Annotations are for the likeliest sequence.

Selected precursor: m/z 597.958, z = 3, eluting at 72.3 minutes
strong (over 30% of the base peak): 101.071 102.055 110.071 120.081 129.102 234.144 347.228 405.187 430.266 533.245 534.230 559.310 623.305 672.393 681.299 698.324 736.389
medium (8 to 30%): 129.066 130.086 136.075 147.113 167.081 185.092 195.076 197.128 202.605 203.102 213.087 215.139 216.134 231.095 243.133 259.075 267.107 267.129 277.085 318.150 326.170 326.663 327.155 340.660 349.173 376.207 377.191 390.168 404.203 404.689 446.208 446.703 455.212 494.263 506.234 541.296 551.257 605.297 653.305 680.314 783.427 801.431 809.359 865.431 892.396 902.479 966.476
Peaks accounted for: 147.113 [y1 +K], 234.144 [y2 +S], 347.228 [y3 +L], 494.263 [y4 +M[Oxidation]], 623.305 [y5 +E], 736.389 [y6 +I], 865.431 [y7 +E], 966.476 [y8 +T], 551.257 [b5], 698.324 [b6 +F], 129.102 [y1-18], 130.086 [y1-17], 216.134 [y2-18], 430.266 [y4-64], 559.310 [y5-64], 605.297 [y5-18], 672.393 [y6-64], 801.431 [y7-64], 902.479 [y8-64], 404.203 [b4-18], 405.187 [b4-17], 202.605 [b4-18(2+)], 533.245 [b5-18], 534.230 [b5-17], 267.129 [b5-18(2+)], 680.314 [b6-18], 681.299 [b6-17], 340.660 [b6-18(2+)], 809.359 [b7-17], 404.689 [b7-18(2+)], 455.212 [b8-18(2+)], 101.071 [a1], 203.102 [int TE-28], 213.087 [int TE-18], 215.139 [int EI-28], 231.095 [int TE], 243.133 [int EI], 259.075 [int EM[Oxidation]-18], 267.107 [int HE], 277.085 [int EM[Oxidation]], 390.168 [int IEM[Oxidation]], 102.055 [imm(E)], 110.071 [imm(H)], 120.081 [imm(F)]
Possible peptides: {"QGVHEFQTEIEM[Oxidation]LSK": "near certain, 99%"}
Modified residues: oxidation on M12
Molecular formula: C77H122N20O27S
Calculated mass: 1790.8509 Da
Explained intensity: 81%
Residues whose order the peaks leave open: Q1-E5

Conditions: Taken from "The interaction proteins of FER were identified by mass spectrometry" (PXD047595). The sample was prepared from Arabidopsis thaliana. Sample conditions: genotype: FER-GFP transgenic; treatment: FER-GFP pull-down. The digestion used trypsin. Acquisition details: instrument Q Exactive Plus, fragmentation HCD.